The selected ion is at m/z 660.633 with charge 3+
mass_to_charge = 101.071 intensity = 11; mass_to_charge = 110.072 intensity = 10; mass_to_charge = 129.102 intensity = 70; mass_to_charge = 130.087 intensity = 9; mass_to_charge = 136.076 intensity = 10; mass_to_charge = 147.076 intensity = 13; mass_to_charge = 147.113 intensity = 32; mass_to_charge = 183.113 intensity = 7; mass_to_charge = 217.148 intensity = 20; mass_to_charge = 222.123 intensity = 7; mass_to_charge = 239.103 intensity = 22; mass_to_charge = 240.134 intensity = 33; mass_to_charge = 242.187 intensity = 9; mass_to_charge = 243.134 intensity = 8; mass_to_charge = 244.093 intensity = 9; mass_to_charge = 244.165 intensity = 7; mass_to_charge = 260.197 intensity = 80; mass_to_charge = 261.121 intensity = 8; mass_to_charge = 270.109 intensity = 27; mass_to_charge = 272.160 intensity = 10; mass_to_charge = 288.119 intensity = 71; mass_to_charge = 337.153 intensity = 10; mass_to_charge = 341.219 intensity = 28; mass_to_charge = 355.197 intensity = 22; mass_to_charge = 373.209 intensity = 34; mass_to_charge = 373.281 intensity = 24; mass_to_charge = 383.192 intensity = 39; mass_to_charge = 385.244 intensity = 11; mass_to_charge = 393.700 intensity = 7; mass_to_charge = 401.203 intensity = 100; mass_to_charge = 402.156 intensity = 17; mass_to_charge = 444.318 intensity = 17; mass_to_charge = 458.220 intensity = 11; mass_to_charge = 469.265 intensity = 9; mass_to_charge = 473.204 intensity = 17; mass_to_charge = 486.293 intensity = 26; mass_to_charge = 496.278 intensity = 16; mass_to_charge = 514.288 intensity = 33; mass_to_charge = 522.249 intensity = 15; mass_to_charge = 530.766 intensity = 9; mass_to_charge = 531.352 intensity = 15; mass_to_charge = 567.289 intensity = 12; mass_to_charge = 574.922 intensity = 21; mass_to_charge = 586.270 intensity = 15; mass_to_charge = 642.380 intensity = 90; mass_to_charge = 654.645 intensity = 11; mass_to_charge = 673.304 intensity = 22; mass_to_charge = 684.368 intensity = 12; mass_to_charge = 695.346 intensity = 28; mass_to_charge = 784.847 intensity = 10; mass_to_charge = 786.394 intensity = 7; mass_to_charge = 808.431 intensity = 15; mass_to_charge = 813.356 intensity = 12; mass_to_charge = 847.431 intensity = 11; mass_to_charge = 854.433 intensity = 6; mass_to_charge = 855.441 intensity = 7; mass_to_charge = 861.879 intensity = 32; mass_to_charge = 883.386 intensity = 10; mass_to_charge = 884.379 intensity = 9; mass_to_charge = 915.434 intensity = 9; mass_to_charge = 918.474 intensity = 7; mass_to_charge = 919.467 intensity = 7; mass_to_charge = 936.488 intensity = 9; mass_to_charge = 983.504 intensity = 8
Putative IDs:
1. EKPGPEDNLHDQCSPWK [good, 90%]
Share of listed intensity explained: 20%
Protein match: Folate receptor alpha (Folr1, P35846)
Observed mass: 1978.877 Da
Order not fixed by the main ion series: E1-K2, P5-W16
Fragment annotation:
mass_to_charge = 101.071 intensity = 11 annotation = immonium Q; mass_to_charge = 110.072 intensity = 10 annotation = immonium H; mass_to_charge = 129.102 intensity = 70 annotation = y1-H2O; mass_to_charge = 130.087 intensity = 9 annotation = y1-NH3; mass_to_charge = 136.076 intensity = 10 annotation = unknown; mass_to_charge = 147.076 intensity = 13 annotation = unknown; mass_to_charge = 147.113 intensity = 32 annotation = y1; mass_to_charge = 183.113 intensity = 7 annotation = unknown; mass_to_charge = 217.148 intensity = 20 annotation = unknown; mass_to_charge = 222.123 intensity = 7 annotation = unknown; mass_to_charge = 239.103 intensity = 22 annotation = unknown; mass_to_charge = 240.134 intensity = 33 annotation = b2-H2O; mass_to_charge = 242.187 intensity = 9 annotation = unknown; mass_to_charge = 243.134 intensity = 8 annotation = unknown; mass_to_charge = 244.093 intensity = 9 annotation = unknown; mass_to_charge = 244.165 intensity = 7 annotation = unknown; mass_to_charge = 260.197 intensity = 80 annotation = unknown; mass_to_charge = 261.121 intensity = 8 annotation = unknown; mass_to_charge = 270.109 intensity = 27 annotation = unknown; mass_to_charge = 272.160 intensity = 10 annotation = unknown; mass_to_charge = 288.119 intensity = 71 annotation = unknown; mass_to_charge = 337.153 intensity = 10 annotation = unknown; mass_to_charge = 341.219 intensity = 28 annotation = unknown; mass_to_charge = 355.197 intensity = 22 annotation = b3; mass_to_charge = 373.209 intensity = 34 annotation = unknown; mass_to_charge = 373.281 intensity = 24 annotation = unknown; mass_to_charge = 383.192 intensity = 39 annotation = unknown; mass_to_charge = 385.244 intensity = 11 annotation = unknown; mass_to_charge = 393.700 intensity = 7 annotation = unknown; mass_to_charge = 401.203 intensity = 100 annotation = unknown; mass_to_charge = 402.156 intensity = 17 annotation = unknown; mass_to_charge = 444.318 intensity = 17 annotation = unknown; mass_to_charge = 458.220 intensity = 11 annotation = unknown; mass_to_charge = 469.265 intensity = 9 annotation = unknown; mass_to_charge = 473.204 intensity = 17 annotation = unknown; mass_to_charge = 486.293 intensity = 26 annotation = unknown; mass_to_charge = 496.278 intensity = 16 annotation = unknown; mass_to_charge = 514.288 intensity = 33 annotation = unknown; mass_to_charge = 522.249 intensity = 15 annotation = unknown; mass_to_charge = 530.766 intensity = 9 annotation = unknown; mass_to_charge = 531.352 intensity = 15 annotation = unknown; mass_to_charge = 567.289 intensity = 12 annotation = unknown; mass_to_charge = 574.922 intensity = 21 annotation = y15^3; mass_to_charge = 586.270 intensity = 15 annotation = unknown; mass_to_charge = 642.380 intensity = 90 annotation = unknown; mass_to_charge = 654.645 intensity = 11 annotation = unknown; mass_to_charge = 673.304 intensity = 22 annotation = unknown; mass_to_charge = 684.368 intensity = 12 annotation = unknown; mass_to_charge = 695.346 intensity = 28 annotation = unknown; mass_to_charge = 784.847 intensity = 10 annotation = y13^2; mass_to_charge = 786.394 intensity = 7 annotation = unknown; mass_to_charge = 808.431 intensity = 15 annotation = unknown; mass_to_charge = 813.356 intensity = 12 annotation = y14^2; mass_to_charge = 847.431 intensity = 11 annotation = unknown; mass_to_charge = 854.433 intensity = 6 annotation = unknown; mass_to_charge = 855.441 intensity = 7 annotation = unknown; mass_to_charge = 861.879 intensity = 32 annotation = y15^2; mass_to_charge = 883.386 intensity = 10 annotation = unknown; mass_to_charge = 884.379 intensity = 9 annotation = unknown; mass_to_charge = 915.434 intensity = 9 annotation = unknown; mass_to_charge = 918.474 intensity = 7 annotation = unknown; mass_to_charge = 919.467 intensity = 7 annotation = unknown; mass_to_charge = 936.488 intensity = 9 annotation = unknown; mass_to_charge = 983.504 intensity = 8 annotation = unknown

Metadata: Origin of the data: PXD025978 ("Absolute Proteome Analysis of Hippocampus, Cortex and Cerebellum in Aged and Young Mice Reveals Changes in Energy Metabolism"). Sample species: Mus musculus. Proteins were cut into peptides with trypsin. Setup: Q Exactive HF, HCD.